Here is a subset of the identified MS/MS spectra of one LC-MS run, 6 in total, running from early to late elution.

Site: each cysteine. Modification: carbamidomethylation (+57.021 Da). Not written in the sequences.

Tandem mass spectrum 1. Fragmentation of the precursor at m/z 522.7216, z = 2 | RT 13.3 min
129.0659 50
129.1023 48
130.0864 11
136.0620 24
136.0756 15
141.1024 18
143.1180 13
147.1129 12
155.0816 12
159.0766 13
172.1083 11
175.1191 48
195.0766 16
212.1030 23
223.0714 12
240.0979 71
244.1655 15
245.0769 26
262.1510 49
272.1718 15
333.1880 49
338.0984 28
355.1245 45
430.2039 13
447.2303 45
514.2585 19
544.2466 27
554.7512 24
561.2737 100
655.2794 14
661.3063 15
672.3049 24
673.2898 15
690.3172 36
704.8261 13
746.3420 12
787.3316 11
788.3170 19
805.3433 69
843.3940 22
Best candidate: (-17.03)-QQDENNASR
Chance of being right: 99%
PTMs: cyclisation to pyroglutamate on the N-terminus; Elemental formula: C39H61N15O19; Organism: Homo sapiens; Residues whose order the peaks leave open: Q1-Q2
Assignments: 159.08 = int AS; 175.12 = y1; 212.10 = a2; 223.07 = b2-NH3; 240.10 = b2; 245.08 = int DE; 262.15 = y2; 333.19 = y3; 338.10 = b3-NH3; 355.12 = b3; 430.20 = y4-NH3; 447.23 = y4; 544.25 = y5-NH3; 561.27 = y5; 672.30 = y6-H2O; 673.29 = y6-NH3; 690.32 = y6; 787.33 = y7-H2O; 788.32 = y7-NH3; 805.34 = y7

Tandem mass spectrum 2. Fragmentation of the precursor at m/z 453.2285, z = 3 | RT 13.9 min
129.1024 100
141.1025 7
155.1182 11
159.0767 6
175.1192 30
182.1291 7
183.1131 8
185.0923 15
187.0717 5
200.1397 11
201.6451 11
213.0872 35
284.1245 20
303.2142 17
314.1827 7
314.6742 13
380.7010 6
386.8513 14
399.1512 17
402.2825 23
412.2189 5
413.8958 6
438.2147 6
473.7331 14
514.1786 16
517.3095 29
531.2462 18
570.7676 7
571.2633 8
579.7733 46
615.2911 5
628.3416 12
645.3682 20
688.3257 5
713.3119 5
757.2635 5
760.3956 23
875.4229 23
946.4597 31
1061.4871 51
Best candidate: KAPDADDQDVKR
Chance of being right: 99%
PTMs: none; Elemental formula: C55H92N18O22; Organism: Homo sapiens; Residues whose order the peaks leave open: none
Assignments: 159.08 = int DA-CO; 175.12 = y1; 182.13 = b2-H2O; 183.11 = b2-NH3; 185.09 = int PD-CO; 187.07 = int DA; 200.14 = b2; 201.65 = y3^2; 213.09 = int PD; 284.12 = int APD; 303.21 = y2; 314.18 = y5-H2O^2; 314.67 = y5-NH3^2; 380.70 = y6^2; 386.85 = y10^3; 399.15 = int PDAD; 402.28 = y3; 412.22 = b4; 438.21 = y7^2; 473.73 = y8^2; 514.18 = int PDADD; 517.31 = y4; 531.25 = y9^2; 570.77 = y10-H2O^2; 571.26 = y10-NH3^2; 579.77 = y10^2; 615.29 = y11^2; 628.34 = y5-NH3; 645.37 = y5; 713.31 = b7; 760.40 = y6; 875.42 = y7; 946.46 = y8; 1061.49 = y9

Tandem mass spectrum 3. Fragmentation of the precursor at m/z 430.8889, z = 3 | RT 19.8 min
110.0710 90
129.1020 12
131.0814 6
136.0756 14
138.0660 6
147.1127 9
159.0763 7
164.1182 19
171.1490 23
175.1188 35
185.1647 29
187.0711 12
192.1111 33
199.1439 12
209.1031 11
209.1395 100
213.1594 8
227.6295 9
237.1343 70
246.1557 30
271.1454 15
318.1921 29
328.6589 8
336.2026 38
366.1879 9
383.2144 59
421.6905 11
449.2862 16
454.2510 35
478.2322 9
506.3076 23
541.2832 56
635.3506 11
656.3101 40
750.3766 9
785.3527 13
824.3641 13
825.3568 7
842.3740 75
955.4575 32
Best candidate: HVVLGEDSAHAR
Chance of being right: 99%
PTMs: none; Elemental formula: C54H87N19O18; Organism: Homo sapiens; Residues whose order the peaks leave open: H1-V2
Assignments: 110.07 = Imm-H; 131.08 = int SA-CO; 159.08 = int SA; 171.15 = int VV-CO; 175.12 = y1; 185.16 = int VL-CO; 187.07 = int GE; 192.11 = y3^2; 199.14 = int VV; 209.10 = int AH; 209.14 = a2; 213.16 = int VL; 227.63 = y4^2; 237.13 = b2; 246.16 = y2; 271.15 = y5^2; 318.19 = b3-H2O; 328.66 = y6^2; 336.20 = b3; 366.19 = y3-NH3; 383.21 = y3; 421.69 = y8^2; 449.29 = b4; 454.25 = y4; 478.23 = y9^2; 506.31 = b5; 541.28 = y5; 635.35 = b6; 656.31 = y6; 750.38 = b7; 785.35 = y7; 824.36 = y8-H2O; 842.37 = y8; 955.46 = y9

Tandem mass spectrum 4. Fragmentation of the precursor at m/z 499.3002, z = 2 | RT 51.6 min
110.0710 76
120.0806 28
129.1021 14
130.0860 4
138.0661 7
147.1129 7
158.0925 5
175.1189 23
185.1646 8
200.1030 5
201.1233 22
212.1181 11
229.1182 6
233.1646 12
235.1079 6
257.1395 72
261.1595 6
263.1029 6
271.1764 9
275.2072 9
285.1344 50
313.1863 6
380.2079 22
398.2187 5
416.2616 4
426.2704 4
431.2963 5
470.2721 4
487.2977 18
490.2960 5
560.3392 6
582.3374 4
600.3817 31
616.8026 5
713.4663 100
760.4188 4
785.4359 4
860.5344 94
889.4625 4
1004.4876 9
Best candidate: HFLLAQLR
Chance of being right: 99%
PTMs: none; Elemental formula: C47H76N14O10; Organism: Homo sapiens; Residues whose order the peaks leave open: Q6-L7
Assignments: 110.07 = Imm-H; 120.08 = Imm-F; 158.09 = y1-NH3; 175.12 = y1; 200.10 = int AQ; 233.16 = int FL-CO; 257.14 = a2; 261.16 = int FL; 271.18 = y2-NH3; 285.13 = b2; 313.19 = int LAQ; 380.21 = b3-H2O; 398.22 = b3; 416.26 = y3; 426.27 = int LLAQ; 470.27 = y4-NH3; 487.30 = y4; 490.30 = precursor-H2O^2; 582.34 = b5; 600.38 = y5; 713.47 = y6; 860.53 = y7

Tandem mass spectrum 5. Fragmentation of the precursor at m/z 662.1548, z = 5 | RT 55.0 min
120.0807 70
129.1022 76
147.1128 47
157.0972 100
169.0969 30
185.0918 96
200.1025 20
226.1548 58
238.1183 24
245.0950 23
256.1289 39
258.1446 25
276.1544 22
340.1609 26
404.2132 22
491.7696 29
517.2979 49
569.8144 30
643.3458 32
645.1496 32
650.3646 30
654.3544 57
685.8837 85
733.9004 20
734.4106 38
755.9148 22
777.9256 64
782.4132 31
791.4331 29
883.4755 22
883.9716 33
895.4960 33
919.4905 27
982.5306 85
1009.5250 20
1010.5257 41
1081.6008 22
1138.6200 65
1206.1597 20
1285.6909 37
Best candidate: SPATAPKPM(+15.99)PPRPPLPNQQFGVSLQHLQEK
Chance of being right: 99%
PTMs: oxidation on M9; Elemental formula: C148H236N42O42S; Organism: Homo sapiens; Residues whose order the peaks leave open: S1-P2, T4-L15, P16-N17
Assignments: 120.08 = Imm-F; 129.10 = y1-H2O; 147.11 = y1; 157.10 = a2; 169.10 = int PA; 185.09 = b2; 226.15 = int PK; 238.12 = b3-H2O; 245.10 = int PM(+15.99); 256.13 = b3; 258.14 = y2-H2O; 276.15 = y2; 340.16 = int PNQ; 404.21 = y3; 491.77 = y8^2; 517.30 = y4; 569.81 = y10^2; 643.35 = y11^2; 654.35 = y5; 777.93 = b15^2; 782.41 = y6; 883.48 = b17^2; 883.97 = b17^2 13C; 895.50 = y7; 982.53 = y8; 1081.60 = y9; 1138.62 = y10; 1285.69 = y11

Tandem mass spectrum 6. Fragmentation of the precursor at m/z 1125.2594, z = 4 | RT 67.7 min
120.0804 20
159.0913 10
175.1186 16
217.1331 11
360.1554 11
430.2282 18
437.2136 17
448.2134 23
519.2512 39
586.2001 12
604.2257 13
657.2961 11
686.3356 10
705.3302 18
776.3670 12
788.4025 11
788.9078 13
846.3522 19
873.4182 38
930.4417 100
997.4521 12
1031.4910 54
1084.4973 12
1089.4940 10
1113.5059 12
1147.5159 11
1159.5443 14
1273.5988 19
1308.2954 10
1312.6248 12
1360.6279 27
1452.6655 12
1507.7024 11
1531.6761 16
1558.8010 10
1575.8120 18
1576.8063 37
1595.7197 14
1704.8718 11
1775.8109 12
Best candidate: FPDEDEILEKDEALEDEDNKKDDGISFSNQTGPAWAGSER picked at isotope +1
Chance of being right: 90%
PTMs: none; Elemental formula: C191H286N50O76; Organism: Homo sapiens; Residues whose order the peaks leave open: F1-D3, E4-D5, E6-I7, L8-A13, L14-S26, G37-E39
Assignments: 120.08 = Imm-F; 159.09 = Imm-W; 175.12 = y1; 217.13 = a2; 360.16 = b3; 437.21 = y8^2; 448.21 = y4; 519.25 = y5; 586.20 = int PDEDE; 604.23 = b5; 657.30 = b11-H2O^2; 705.33 = y6; 776.37 = y7; 846.35 = b7; 873.42 = y8; 930.44 = y9; 997.45 = b26^3; 1031.49 = y10; 1113.51 = b29^3; 1159.54 = y11; 1273.60 = y12; 1360.63 = y13; 1507.70 = y14; 1531.68 = b13

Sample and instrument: Species sampled: Homo sapiens. The sample: clinical group: histologically normal; time: adult; material: natural killer cells; extract: SDS-PAGE gel protein fractionation; method: gel fractionation, LTQ Orbitrap Elite; fraction: 14. Digestion protease: trypsin. Fragmentation: HCD.